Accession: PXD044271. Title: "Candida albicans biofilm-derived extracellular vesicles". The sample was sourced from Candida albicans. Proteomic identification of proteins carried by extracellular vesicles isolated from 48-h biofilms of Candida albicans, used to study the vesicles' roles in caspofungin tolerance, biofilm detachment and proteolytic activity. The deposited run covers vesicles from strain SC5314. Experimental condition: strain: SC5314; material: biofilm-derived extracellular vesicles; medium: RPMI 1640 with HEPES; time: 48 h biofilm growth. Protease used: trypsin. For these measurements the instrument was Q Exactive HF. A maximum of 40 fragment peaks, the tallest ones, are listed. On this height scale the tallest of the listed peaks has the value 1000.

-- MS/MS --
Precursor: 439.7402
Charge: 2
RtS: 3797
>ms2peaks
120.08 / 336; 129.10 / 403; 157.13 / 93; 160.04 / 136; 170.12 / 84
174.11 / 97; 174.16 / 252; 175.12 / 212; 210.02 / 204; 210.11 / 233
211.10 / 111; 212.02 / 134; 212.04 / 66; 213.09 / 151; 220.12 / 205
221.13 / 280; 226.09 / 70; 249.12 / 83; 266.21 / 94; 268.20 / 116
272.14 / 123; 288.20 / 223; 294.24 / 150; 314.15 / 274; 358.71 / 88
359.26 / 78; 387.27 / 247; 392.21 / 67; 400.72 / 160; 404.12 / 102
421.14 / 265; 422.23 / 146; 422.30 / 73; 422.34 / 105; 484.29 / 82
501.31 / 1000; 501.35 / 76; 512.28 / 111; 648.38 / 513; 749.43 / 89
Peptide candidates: {"(ac)-STFNVLR": "99%"}
Monoisotopic mass: 877.4658 Da | Error: +0.1 ppm | Intensity explained: 39% | Bond coverage: 6 of 6 | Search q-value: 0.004 | Protein's organism: Candida albicans | Order taken from the database: none
Peaks accounted for:
501.31: y4
648.38: y5
120.08: F immonium
387.27: y3
288.20: y2
175.12: y1
213.09: b2-H2O
749.43: y6
484.29: y4-NH3